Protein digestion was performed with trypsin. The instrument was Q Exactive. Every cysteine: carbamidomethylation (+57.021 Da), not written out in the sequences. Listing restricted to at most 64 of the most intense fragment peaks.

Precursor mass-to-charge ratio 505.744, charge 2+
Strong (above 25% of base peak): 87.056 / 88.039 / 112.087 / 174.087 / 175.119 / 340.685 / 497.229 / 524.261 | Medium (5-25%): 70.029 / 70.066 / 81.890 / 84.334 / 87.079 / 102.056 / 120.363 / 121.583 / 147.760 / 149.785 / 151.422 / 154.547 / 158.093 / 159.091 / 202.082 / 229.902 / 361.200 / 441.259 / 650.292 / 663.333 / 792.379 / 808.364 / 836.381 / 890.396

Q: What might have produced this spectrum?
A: {"NSERYWR": 0.98}

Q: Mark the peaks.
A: 87.056 is a1; 102.056 is imm E; 112.087 is imm R-NH3; 158.093 is y1-NH3; 159.091 is imm W; 174.087 is a2; 175.119 is y1; 202.082 is b2; 340.685 is y4²⁺; 361.200 is y2; 497.229 is precursor-NH3²⁺; 524.261 is y3; 650.292 is b5; 663.333 is y4-NH3; 792.379 is y5-NH3; 836.381 is b6

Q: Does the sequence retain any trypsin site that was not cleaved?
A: 1 altogether: after R4.

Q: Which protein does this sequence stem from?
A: Uncharacterized protein (ECC02_003325, A0A7J6YAK2, Trypanosoma cruzi), residues 1687 to 1693 (not unique: other genes encoding it, 3).

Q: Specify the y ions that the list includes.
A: y1, y2, y3 and y4.

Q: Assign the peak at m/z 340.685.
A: Identity of m/z 340.685: y4²⁺ - the last 4 residues (RYWR), charge 2+.